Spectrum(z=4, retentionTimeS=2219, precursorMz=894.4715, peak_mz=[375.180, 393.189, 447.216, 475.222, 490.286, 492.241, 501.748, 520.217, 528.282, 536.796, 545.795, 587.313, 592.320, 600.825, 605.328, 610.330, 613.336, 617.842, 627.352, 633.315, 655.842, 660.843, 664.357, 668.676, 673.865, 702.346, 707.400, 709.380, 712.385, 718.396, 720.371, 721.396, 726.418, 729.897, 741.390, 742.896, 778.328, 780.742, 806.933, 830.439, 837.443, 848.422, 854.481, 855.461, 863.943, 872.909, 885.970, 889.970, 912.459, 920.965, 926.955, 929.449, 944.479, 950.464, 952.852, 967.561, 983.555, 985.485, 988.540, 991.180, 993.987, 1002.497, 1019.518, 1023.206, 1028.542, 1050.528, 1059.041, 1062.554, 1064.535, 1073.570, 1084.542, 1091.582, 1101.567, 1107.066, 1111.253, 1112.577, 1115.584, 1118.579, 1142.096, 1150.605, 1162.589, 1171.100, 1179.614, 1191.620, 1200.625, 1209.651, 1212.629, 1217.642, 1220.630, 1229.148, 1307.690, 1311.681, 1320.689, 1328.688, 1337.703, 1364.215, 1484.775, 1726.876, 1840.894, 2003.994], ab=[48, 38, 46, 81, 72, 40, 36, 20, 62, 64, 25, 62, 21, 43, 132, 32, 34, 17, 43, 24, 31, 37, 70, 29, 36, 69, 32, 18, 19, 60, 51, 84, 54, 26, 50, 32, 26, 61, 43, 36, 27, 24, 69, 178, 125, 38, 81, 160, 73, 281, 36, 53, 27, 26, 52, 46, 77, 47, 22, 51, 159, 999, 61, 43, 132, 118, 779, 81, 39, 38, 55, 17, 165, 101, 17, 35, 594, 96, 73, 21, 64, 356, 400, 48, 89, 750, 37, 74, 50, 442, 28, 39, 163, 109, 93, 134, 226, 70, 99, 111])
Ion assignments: y4 = 490.29, y6 +ID = 718.40, y7 +H = 855.46, y8 +K = 983.56, y9 +E = 1112.58, y10 +P = 1209.65, y11 +Q = 1337.70, y12 +F = 1484.78, y12++ = 742.90, y13++ +Q = 806.93, y14 +N = 1726.88, y14++ = 863.94, y15 +N = 1840.89, y15++ = 920.97, y16 +Y = 2003.99, y16++ = 1002.50, y16+++ = 668.68, y17++ +I = 1059.04, y18++ +L = 1115.58, y19++ +Q = 1179.61, y20++ +V = 1229.15, y23++ +NGV = 1364.22, y26+++ +LDK = 1028.54, b4 = 492.24, b5 +L = 605.33, b9 = 1019.52, b10 +V = 1118.58, b11 +V = 1217.64, b13++ +QL = 729.90, y7-H2O = 837.44, y10-H2O = 1191.62, y11-NH3 = 1320.69, y11-NH3++ = 660.84, y15-NH3++ = 912.46, y16-NH3++ = 993.99, y17-NH3++ = 1050.53, y18-NH3++ = 1107.07, y19-NH3++ = 1171.10, y20-NH3++ = 1220.63, b4-NH3 = 475.22, b5-H2O = 587.31, b6-H2O = 702.35, b7-H2O = 830.44, b8-H2O = 944.48, b9-NH3++ = 501.75, b10-NH3 = 1101.57, b11-NH3 = 1200.63, b11-NH3++ = 600.83, b12-NH3 = 1328.69, b12-H2O++ = 664.36, b13-NH3++ = 721.40, precursor-H2O++++ = 889.97, int. YNNQ = 520.22, int. PEKHID = 720.37
Top hit: QTYVLDKNGVVQLIYNNQFQPEKHIDETLK, 0.99
Calculated monoisotopic mass: 3573.8467 Da; Mass error: +2.8 ppm; Explained intensity: 82%; Backbone bonds with an ion: 20 of 29

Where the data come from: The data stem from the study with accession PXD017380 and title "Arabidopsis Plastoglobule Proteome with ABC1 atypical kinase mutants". Sample from Arabidopsis thaliana. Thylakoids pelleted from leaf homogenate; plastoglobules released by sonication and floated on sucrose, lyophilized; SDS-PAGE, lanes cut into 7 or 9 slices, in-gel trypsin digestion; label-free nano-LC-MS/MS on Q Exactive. Experimental condition: strain: Col-0; time: 2.5 weeks growth; medium: soil, 16 hour photoperiod. The digestion used trypsin. Instrument used: Q Exactive.